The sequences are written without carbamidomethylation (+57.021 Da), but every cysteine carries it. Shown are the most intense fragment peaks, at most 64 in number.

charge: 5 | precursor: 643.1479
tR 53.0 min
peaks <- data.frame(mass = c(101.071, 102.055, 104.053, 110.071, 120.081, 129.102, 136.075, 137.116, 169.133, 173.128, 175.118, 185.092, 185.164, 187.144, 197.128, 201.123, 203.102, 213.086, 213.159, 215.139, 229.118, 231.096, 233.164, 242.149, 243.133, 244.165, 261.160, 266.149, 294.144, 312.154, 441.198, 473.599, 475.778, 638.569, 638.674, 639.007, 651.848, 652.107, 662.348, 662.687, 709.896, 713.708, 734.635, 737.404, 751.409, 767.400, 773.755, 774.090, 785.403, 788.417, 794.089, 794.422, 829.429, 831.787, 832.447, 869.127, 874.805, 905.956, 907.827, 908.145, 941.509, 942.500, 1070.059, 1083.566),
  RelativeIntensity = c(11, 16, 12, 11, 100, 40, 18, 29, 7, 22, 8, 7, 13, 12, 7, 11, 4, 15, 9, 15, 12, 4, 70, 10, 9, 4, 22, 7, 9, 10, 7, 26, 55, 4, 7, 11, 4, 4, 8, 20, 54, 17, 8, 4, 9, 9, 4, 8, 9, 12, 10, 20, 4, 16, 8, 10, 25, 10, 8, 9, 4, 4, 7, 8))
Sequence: FLETVELQISLKNYDPQKDKRFSGTVR (prob. 0.99)
Error: -0.2 ppm
Neutral mass: 3210.703 Da
Order not fixed by the main ion series: F1-L2, S10-K12, N13-Y14, P16-D19, K20-V26
Fragment annotation:
- y1, 175.12
- y8++, 475.78
- y12++, 709.90
- y12+++, 473.60
- y13++, 767.40
- y15++, 905.96
- y18++, 1070.06
- y18+++, 713.71
- y19+++, 751.41
- y20+++, 794.09
- y21+++, 831.79
- y22+++, 874.81
- y23+++, 907.83
- y24+++, 941.51
- b2, 261.16
- b7, 832.45
- b8-H2O, 942.50
- a2, 233.16
- internal-TV-CO, 173.13
- internal-DP-CO, 185.09
- internal-TV, 201.12
- internal-ET-CO, 203.10
- internal-DP, 213.09
- internal-LE-CO, 215.14
- internal-VE, 229.12
- internal-ET, 231.10
- internal-LQ, 242.15
- internal-LE, 243.13
- immonium Q, 101.07
- immonium E, 102.06
- immonium F, 120.08
- immonium Y, 136.08
- y20+++ iso1, 794.42

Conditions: Sample: Homo sapiens. Conditions of this sample: material: cell lysate; method: SILAC, Q Exactive; silac pair: MCF-10A vs MCF-7. Proteins were proteolysed with trypsin. Fragment ions were generated by HCD.